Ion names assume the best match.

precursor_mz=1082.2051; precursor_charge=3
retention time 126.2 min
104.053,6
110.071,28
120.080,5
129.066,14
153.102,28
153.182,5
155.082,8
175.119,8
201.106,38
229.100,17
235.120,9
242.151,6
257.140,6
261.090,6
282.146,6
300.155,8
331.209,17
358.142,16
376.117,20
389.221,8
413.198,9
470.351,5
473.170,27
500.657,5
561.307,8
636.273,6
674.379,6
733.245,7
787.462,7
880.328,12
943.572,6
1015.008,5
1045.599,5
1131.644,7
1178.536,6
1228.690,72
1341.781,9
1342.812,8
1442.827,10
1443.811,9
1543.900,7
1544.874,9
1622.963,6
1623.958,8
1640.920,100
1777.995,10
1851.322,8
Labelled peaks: immonium M = 104.053 | immonium H = 110.071 | immonium F = 120.080 | b(2) = 129.066 | y(1) = 175.119 | int PM-CO = 201.106 | int PM = 229.100 | int HP = 235.120 | int IQ = 242.151 | int ME = 261.090 | int PTT-H2O = 282.146 | int PTT = 300.155 | y(3) = 331.209 | int PME = 358.142 | int MED = 376.117 | int FIQ = 389.221 | int PMED = 473.170 | y(5) = 561.307 | y(6) = 674.379 | y(7) = 787.462 | y(9) = 943.572 | y(11) = 1131.644 | y(12) = 1228.690 | y(13) = 1341.781 | y(14) = 1442.827 | y(16) = 1640.920 | y(17) = 1777.995
Call: AGAPMEDMEFIQFHPTTLPSTGVLITEGVR [90%]
Formula: C144H226N36O45S2; Theoretical neutral mass: 3243.5944 Da; Error: -0.3 ppm; Intensity explained: 74%; Cleavages seen: 13 of 29; Measured neutral mass: 3243.593 Da; Residues whose order the peaks leave open: A1-G2, A3-F13, P15-T16, S20-T21, G22-V23, T26-E27, G28-V29

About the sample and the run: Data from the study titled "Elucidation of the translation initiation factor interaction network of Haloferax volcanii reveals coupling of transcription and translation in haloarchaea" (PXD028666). Species: Haloferax volcanii. Conditions of this sample: material: cytoplasmic extract, nickel affinity eluate; extract: His6-tag co-affinity isolation, tryptic digest. The digest was prepared with trypsin. These are HCD spectra acquired on LTQ Orbitrap Velos.